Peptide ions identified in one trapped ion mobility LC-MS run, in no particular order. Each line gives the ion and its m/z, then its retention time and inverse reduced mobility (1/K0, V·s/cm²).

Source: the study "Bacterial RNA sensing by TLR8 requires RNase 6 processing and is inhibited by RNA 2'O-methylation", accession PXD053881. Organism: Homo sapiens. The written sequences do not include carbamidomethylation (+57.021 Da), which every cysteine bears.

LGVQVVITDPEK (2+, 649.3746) RT 54.5 min; 1/K0 = 0.937
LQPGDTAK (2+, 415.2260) RT 6.0 min; 1/K0 = 0.765
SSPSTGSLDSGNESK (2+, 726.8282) RT 8.8 min; 1/K0 = 0.957
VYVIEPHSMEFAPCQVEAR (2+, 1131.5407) RT 65.2 min; 1/K0 = 1.242
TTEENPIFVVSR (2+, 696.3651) RT 54.7 min; 1/K0 = 0.959
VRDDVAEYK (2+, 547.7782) RT 9.0 min; 1/K0 = 0.879
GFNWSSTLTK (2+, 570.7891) RT 55.0 min; 1/K0 = 0.894
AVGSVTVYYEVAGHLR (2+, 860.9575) RT 66.0 min; 1/K0 = 1.182
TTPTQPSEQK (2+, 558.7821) RT 2.8 min; 1/K0 = 0.849
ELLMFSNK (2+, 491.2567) RT 52.5 min; 1/K0 = 0.807
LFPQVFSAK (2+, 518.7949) RT 62.2 min; 1/K0 = 0.848
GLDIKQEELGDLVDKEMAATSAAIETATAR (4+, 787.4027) RT 89.1 min; 1/K0 = 0.914
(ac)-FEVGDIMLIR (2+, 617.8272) RT 90.9 min; 1/K0 = 0.941
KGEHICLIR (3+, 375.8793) RT 13.2 min; 1/K0 = 0.740
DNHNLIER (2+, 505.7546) RT 10.2 min; 1/K0 = 0.847
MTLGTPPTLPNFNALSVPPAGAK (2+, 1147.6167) RT 84.8 min; 1/K0 = 1.245
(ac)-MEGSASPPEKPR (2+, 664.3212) RT 18.8 min; 1/K0 = 0.959
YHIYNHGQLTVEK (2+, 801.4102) RT 21.8 min; 1/K0 = 1.075
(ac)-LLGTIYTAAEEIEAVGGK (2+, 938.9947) RT 94.8 min; 1/K0 = 1.133
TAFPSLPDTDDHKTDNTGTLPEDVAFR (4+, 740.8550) RT 69.8 min; 1/K0 = 0.947
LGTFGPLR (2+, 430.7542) RT 44.0 min; 1/K0 = 0.782
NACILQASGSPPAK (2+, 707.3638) RT 27.0 min; 1/K0 = 0.982
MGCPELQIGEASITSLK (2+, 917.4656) RT 73.5 min; 1/K0 = 1.127
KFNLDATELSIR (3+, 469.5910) RT 58.7 min; 1/K0 = 0.777
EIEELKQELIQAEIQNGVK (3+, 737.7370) RT 71.6 min; 1/K0 = 0.973
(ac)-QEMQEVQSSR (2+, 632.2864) RT 15.7 min; 1/K0 = 0.922
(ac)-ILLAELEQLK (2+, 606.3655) RT 95.3 min; 1/K0 = 0.944
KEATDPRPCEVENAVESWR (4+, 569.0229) RT 52.3 min; 1/K0 = 0.845
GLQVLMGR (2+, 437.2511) RT 47.2 min; 1/K0 = 0.768
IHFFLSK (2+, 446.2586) RT 43.0 min; 1/K0 = 0.800
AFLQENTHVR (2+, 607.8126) RT 18.3 min; 1/K0 = 0.902
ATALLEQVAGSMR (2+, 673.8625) RT 66.6 min; 1/K0 = 0.950
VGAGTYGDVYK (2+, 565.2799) RT 24.6 min; 1/K0 = 0.857
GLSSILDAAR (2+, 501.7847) RT 58.3 min; 1/K0 = 0.840
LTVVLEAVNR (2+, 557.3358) RT 51.8 min; 1/K0 = 0.876
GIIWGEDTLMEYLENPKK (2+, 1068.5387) RT 87.0 min; 1/K0 = 1.257
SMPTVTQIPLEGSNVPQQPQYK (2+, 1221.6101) RT 68.5 min; 1/K0 = 1.267
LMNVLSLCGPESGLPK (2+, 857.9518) RT 76.5 min; 1/K0 = 1.095
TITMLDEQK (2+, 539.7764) RT 28.9 min; 1/K0 = 0.874
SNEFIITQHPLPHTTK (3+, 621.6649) RT 37.8 min; 1/K0 = 0.877
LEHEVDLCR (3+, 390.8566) RT 16.8 min; 1/K0 = 0.731
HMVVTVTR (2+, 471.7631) RT 11.5 min; 1/K0 = 0.826
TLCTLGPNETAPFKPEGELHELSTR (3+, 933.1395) RT 64.2 min; 1/K0 = 1.006
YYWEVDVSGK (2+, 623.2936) RT 58.2 min; 1/K0 = 0.919
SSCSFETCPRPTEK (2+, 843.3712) RT 13.7 min; 1/K0 = 1.078